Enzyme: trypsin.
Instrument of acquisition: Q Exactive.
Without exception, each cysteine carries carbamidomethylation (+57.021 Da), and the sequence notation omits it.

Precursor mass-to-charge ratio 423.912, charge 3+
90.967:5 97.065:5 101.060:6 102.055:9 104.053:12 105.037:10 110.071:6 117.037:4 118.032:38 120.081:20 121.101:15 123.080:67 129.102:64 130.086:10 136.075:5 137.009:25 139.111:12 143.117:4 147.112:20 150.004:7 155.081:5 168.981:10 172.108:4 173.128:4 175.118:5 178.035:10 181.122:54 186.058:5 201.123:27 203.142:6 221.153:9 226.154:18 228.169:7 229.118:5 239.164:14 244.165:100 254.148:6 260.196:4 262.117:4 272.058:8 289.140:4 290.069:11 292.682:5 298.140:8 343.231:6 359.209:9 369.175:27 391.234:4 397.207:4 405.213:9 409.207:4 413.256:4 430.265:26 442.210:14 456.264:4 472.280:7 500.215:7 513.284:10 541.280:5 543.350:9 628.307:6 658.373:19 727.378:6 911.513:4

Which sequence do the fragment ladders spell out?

The precursor ion at m/z 423.912 carries charge 3+, so its neutral mass is 1268.714 Da.

The y series is read from the C-terminus and starts from water plus a proton (19.018):
y1 147.112: +128.094 = K
y2 244.165: +97.053 = P
y3 343.231: +99.066 = V
y4 430.265: +87.034 = S
y5 543.350: +113.085 = L/I
y6 658.373: +115.023 = D
y? 911.513: +253.140 = a mass that would fit P + R
Step from the final y ion to the whole peptide (MH+): 358.21 = a stretch of undetermined residues

The b ions, taken from the N-terminus, build up from a proton (1.007):
b2 228.169: +227.162 = a mass that would fit K + V
b3 359.209: +131.040 = M
b4 456.264: +97.055 = P
b5 513.284: +57.020 = G
b7 727.378: +214.094 = a mass that would fit D + V

From b 513.284, y 658.373 and the neutral mass: 99.07 = V

That gives {227.162}MPGVDLSVPK; these steps do not settle the rest. L stands for leucine or isoleucine, which have the same mass.

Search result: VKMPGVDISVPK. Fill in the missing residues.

227.162 Da is VK, whose residues add up to 227.163.
The whole peptide comes to 1268.716 Da, against 1268.714 measured.

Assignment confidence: 0.99
Peak identities:
y2: 244.165
y1-18: 129.102
internal PGVD: 369.175
y4: 430.265
y1: 147.112
y6: 658.373
y2-18: 226.154
imm(M): 104.053
b5: 513.284
y1-17: 130.086
b3: 359.209
y5: 543.350
b2: 228.169
internal PGV: 254.148
y3: 343.231
b7: 727.378
b4: 456.264
y9: 911.513